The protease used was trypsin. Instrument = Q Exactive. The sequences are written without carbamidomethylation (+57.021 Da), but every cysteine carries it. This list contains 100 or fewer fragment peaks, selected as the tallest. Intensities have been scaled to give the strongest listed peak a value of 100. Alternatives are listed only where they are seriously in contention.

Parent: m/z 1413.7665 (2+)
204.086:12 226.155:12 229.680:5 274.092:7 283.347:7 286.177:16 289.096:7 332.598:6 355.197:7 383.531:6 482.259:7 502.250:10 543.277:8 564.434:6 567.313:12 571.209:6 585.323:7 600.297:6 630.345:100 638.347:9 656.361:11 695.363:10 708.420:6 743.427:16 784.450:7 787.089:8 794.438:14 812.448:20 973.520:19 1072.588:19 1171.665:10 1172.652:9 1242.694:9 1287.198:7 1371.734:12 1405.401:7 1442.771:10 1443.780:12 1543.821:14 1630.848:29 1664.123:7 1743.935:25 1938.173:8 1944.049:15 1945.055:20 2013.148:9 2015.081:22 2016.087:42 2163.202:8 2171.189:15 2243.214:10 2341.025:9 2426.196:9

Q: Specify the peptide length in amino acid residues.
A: A total of 28 residues.

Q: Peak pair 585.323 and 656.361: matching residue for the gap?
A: The spacing comes out at 71.038. That corresponds to alanine (A), residue mass 71.037.

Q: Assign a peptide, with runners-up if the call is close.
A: TALLDAAGVASLLSTAEAVVTEIPKEEK
Assignment confidence: 0.99

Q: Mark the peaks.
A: int PK at 226.155; b(3)+ at 286.177; int PKE at 355.197; b(6)-H2O+ at 567.313; b(6)+ at 585.323; y(5)+ at 630.345; b(7)-H2O+ at 638.347; b(7)+ at 656.361; y(6)+ at 743.427; a(9)+ at 784.450; b(9)-H2O+ at 794.438; b(9)+ at 812.448; y(8)+ at 973.520; y(9)+ at 1072.588; y(10)+ at 1171.665; y(11)+ at 1242.694; y(12)+ at 1371.734; y(13)+ at 1442.771; y(13)+ M+1 at 1443.780; y(14)+ at 1543.821; y(15)+ at 1630.848; y(16)+ at 1743.935; y(18)+ at 1944.049; y(18)+ M+1 at 1945.055; y(19)+ at 2015.081; y(19)+ M+1 at 2016.087; y(21)+ at 2171.189

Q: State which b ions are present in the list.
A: b3, b6, b7 and b9.

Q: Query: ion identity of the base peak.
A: m/z 630.345 is labelled y(5)+, which refers to the last 5 residues (PKEEK), charge 1+.

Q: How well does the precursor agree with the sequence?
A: The theoretical value, m/z 1413.7710, yields a relative error of -3.2 ppm.